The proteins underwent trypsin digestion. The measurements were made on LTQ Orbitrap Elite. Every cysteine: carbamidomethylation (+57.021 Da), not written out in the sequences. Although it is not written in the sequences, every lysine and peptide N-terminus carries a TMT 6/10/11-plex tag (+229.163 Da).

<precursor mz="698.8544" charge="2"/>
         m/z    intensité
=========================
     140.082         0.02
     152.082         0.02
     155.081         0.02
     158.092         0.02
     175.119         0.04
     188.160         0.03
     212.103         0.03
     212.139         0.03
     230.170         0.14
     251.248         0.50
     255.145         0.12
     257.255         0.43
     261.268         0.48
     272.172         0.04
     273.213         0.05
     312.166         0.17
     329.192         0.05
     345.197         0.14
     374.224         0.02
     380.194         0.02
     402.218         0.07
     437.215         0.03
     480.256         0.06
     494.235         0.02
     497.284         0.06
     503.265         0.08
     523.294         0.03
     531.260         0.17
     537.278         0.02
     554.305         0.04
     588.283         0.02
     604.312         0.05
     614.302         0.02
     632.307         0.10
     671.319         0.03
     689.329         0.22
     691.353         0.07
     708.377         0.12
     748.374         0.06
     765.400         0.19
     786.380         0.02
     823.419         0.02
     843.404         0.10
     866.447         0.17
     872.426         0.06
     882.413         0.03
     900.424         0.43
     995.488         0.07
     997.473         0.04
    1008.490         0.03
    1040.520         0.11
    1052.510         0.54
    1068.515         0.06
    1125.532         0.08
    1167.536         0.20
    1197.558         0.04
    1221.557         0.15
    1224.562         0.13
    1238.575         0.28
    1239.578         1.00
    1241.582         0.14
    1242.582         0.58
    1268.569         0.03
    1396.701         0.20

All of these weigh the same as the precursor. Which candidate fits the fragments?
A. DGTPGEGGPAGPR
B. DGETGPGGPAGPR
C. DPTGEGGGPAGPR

B = DGETGPGGPAGPR. For the b and y ions, the match counts are 16 for A, 21 for B and 13 for C.

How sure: 0.99
Peak assignments: 155.081 = internal GP; 158.092 = y1-NH3; 175.119 = y1; 212.103 = internal GPG; 230.170 = intact tag; 255.145 = y2-NH3; 272.172 = y2; 312.166 = y3-NH3; 329.192 = y3; 345.197 = b1; 374.224 = a2; 380.194 = internal PGGPA; 402.218 = b2; 437.215 = internal PGGPAG; 480.256 = y5-NH3; 497.284 = y5; 503.265 = a3; 531.260 = b3; 537.278 = y6-NH3; 554.305 = y6; 604.312 = a4; 614.302 = b4-H2O; 632.307 = b4; 671.319 = b5-H2O; 689.329 = b5; 691.353 = y8-NH3; 708.377 = y8; 748.374 = y9-NH3; 765.400 = y9; 786.380 = b6; 843.404 = b7; 866.447 = y10; 872.426 = a8; 882.413 = b8-H2O; 900.424 = b8; 995.488 = y11; 997.473 = b9; 1040.520 = a10; 1052.510 = y12; 1068.515 = b10; 1125.532 = b11; 1396.701 = parent